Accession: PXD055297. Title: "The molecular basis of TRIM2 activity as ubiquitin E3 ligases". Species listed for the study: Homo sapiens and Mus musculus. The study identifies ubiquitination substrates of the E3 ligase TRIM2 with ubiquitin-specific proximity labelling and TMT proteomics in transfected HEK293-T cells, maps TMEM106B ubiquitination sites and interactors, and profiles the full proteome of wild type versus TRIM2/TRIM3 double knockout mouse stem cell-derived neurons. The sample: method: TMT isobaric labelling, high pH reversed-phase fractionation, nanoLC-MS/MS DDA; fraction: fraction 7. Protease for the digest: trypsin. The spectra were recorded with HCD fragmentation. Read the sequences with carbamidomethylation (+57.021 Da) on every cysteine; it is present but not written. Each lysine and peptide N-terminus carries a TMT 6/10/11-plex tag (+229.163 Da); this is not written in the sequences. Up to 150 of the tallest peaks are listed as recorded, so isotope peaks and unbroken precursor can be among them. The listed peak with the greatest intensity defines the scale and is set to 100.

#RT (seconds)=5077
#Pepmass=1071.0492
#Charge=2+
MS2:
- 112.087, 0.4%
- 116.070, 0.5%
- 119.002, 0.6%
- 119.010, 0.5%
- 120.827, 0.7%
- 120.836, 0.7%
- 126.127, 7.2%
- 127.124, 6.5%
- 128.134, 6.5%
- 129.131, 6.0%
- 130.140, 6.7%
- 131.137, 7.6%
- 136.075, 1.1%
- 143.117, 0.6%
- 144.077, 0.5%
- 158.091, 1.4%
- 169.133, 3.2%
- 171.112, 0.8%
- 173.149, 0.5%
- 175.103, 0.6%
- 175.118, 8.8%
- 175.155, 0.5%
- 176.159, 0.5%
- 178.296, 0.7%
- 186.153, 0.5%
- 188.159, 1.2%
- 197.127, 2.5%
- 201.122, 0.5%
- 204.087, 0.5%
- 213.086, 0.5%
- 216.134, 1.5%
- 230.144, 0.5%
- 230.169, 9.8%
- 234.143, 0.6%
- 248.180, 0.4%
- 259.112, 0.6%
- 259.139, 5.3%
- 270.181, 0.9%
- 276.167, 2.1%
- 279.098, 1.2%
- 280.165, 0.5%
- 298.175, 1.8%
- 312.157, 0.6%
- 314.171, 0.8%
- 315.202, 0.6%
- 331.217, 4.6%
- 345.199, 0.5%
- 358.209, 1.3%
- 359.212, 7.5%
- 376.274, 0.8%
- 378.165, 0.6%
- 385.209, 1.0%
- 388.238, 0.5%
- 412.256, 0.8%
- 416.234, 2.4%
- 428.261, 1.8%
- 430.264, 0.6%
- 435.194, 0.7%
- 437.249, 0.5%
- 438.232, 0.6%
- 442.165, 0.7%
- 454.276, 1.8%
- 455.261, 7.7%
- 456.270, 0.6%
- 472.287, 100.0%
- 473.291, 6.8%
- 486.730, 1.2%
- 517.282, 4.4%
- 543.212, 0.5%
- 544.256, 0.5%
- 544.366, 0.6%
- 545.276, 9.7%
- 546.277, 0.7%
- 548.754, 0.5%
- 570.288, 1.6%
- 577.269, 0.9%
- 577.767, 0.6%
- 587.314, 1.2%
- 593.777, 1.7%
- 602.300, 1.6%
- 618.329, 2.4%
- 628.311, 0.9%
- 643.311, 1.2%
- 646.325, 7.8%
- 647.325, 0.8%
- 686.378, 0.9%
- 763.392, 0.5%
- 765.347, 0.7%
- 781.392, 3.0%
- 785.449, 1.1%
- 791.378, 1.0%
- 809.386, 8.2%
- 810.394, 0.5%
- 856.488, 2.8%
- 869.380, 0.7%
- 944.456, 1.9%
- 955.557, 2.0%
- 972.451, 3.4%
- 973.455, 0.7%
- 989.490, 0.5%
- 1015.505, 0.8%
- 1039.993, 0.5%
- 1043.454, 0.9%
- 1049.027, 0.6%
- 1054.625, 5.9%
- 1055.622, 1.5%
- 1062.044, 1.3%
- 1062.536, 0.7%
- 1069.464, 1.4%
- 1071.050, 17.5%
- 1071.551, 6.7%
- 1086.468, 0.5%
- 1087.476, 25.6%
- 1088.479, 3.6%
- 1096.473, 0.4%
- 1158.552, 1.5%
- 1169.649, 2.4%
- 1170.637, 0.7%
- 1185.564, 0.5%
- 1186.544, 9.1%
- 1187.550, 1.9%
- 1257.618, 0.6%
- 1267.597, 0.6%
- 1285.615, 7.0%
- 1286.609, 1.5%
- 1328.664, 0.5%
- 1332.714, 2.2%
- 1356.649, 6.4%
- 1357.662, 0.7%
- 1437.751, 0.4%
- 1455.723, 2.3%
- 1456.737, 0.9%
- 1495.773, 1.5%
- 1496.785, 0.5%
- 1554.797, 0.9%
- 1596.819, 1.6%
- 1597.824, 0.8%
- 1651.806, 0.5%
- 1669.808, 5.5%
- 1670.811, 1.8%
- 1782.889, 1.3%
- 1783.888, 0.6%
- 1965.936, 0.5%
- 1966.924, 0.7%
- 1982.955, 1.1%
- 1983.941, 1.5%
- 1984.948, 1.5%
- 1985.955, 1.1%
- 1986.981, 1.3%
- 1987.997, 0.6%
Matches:
1) EGETYYDVVAVVDPVTR [99%]
Elemental formula: C93[13C]4H150N21[15N]O32
Calculated monoisotopic mass: 2140.0891 Da
Precursor error: -2.5 ppm
Backbone bonds with an ion: 15 of 16
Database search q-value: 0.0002
Organism: Mus musculus
Measured neutral mass: 2140.084 Da
Matched peaks: y1 175.118, y2 276.167, y4 472.287, y5 587.314, y6 686.378, y7 785.449, y8 856.488, y9 955.557, y10 1054.625, y11 1169.649, y12 1332.714, y13 1495.773, y14 1596.819, y16 1782.889, b1 359.212, b2 416.234, b3 545.276, b4 646.325, b5 809.386, b6 972.451, b7 1087.476, b8 1186.544, b9 1285.615, b10 1356.649, b11 1455.723, b12 1554.797, b13 1669.808, y1-NH3 158.091, y2-NH3 259.139, y3-NH3 358.209, y4-H2O 454.276, y4-NH3 455.261, y5-NH3 570.288, b4-H2O 628.311, b5-H2O 791.378, b9-H2O 1267.597, b13-H2O 1651.806, a1 331.217, a2 388.238, a3 517.282, a4 618.329, a5 781.392, a6 944.456, a8 1158.552, a9 1257.618, prec-H2O 2+ 1062.044, prec 2+ 1071.050, int(VA-CO) 143.117, int(PV-CO) 169.133, int(VA) 171.112, int(PV) 197.127, int(VT) 201.122, int(DP) 213.086, int(VVA) 270.181, int(YD) 279.098, int(PVT-H2O) 280.165, int(PVT) 298.175, int(VDP) 312.157, int(DVV) 314.171, int(YDV) 378.165, int(DVVA) 385.209, int(TYYD) 543.212, R-NH3 immonium 112.087, Y immonium 136.075, whole tag 230.169, tag reporter 126.127, tag reporter 127.124, tag reporter 128.134, tag reporter 129.131, tag reporter 130.140, tag reporter 131.137, y4 iso1 473.291, b3 iso1 546.277, b4 iso1 647.325, b5 iso1 810.394, b6 iso1 973.455, y10 iso1 1055.622, prec 2+ iso1 1071.551, b7 iso1 1088.479, b8 iso1 1187.550, b9 iso1 1286.609, b10 iso1 1357.662, b11 iso1 1456.737, y13 iso1 1496.785, y14 iso1 1597.824, b13 iso1 1670.811, y16 iso1 1783.888